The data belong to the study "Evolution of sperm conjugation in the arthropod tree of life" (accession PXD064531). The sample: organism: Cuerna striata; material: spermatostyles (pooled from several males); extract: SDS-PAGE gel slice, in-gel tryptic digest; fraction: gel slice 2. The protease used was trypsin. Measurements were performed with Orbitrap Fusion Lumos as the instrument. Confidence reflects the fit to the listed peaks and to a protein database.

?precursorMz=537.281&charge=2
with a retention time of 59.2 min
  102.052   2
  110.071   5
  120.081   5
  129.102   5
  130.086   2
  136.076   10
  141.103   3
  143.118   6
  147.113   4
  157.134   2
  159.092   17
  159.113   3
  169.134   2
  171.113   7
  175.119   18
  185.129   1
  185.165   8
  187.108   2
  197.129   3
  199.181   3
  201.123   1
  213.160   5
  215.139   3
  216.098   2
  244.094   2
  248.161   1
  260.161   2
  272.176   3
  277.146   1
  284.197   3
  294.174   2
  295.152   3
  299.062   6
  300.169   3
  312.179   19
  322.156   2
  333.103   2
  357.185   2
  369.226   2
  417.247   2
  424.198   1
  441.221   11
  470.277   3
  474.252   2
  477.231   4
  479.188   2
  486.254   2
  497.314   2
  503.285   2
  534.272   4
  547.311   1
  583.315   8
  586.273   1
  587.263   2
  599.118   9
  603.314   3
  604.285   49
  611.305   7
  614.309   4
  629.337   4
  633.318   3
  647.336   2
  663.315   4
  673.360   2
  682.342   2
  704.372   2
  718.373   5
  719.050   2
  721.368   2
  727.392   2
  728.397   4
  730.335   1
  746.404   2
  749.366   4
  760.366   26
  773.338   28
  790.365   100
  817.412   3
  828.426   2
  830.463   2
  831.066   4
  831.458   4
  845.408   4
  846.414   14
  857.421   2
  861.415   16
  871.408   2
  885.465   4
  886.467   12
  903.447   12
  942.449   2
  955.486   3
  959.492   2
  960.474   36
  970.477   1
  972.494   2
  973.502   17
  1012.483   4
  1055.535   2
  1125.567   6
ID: LGIWYEHR
Estimated probability: 99%
Competing matches: none
Molecular formula: C51H72N14O12 | Monoisotopic mass: 1072.5454 Da | Bonds covered: 7 of 7 | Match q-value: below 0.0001 | Neutral mass: 1072.547 Da | Order not fixed by the main ion series: none
Fragment matches:
- 175.119: y1
- 312.179: y2
- 441.221: y3
- 604.285: y4
- 790.365: y5
- 903.447: y6
- 960.474: y7
- 171.113: b2
- 284.197: b3
- 470.277: b4
- 295.152: y2-NH3
- 424.198: y3-NH3
- 586.273: y4-H2O
- 587.263: y4-NH3
- 773.338: y5-NH3
- 143.118: a2
- 272.176: int IW-CO
- 300.169: int IW
- 110.071: H immonium
- 136.076: Y immonium
- 159.092: W immonium